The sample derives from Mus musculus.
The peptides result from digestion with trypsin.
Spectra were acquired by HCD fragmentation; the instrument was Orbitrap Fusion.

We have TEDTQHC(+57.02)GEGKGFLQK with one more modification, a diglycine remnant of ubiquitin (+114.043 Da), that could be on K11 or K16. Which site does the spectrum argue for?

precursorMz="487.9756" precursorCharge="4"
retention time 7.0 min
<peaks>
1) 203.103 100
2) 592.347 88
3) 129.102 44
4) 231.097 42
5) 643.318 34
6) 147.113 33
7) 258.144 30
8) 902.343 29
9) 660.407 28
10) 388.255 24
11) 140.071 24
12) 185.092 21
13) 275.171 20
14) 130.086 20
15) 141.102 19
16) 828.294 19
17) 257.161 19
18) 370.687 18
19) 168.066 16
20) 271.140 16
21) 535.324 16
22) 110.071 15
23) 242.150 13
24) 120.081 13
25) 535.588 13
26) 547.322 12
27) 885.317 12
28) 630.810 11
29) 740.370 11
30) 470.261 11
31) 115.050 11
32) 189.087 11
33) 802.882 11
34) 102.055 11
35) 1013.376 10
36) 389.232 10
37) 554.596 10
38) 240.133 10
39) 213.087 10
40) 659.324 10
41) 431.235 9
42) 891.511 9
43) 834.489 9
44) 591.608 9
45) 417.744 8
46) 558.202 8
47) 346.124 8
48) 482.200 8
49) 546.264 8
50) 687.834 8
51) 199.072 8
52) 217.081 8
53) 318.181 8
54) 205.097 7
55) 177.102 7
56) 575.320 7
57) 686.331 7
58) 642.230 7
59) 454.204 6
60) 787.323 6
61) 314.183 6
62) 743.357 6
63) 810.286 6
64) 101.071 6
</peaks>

y1 at 147.113, y3 at 388.255 and y5 at 592.347 can be matched with the modification on K11, but not with it on K16. The residue carrying it is K11: TEDTQHC(+57.02)GEGK(+114.04)GFLQK.

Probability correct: 99%
Assigned peaks:
mz,ion
101.071,Imm-Q
102.055,Imm-E
110.071,Imm-H
120.081,Imm-F
129.102,y1-18
130.086,y1-17
147.113,y1
177.102,GF-28 internal
189.087,DT-28 internal
199.072,DT-18 internal
203.103,a2
205.097,GF internal
213.087,b2-18
217.081,DT internal
231.097,b2
242.150,LQ internal
257.161,y2-18
258.144,y2-17
275.171,y2
318.181,GFL internal
346.124,b3
388.255,y3
417.744,y6(2+)
482.200,DTQH internal
535.324,y4
558.202,b10(2+)
575.320,y5-17
592.347,y5
687.834,y11(2+)
834.489,y6
891.511,y7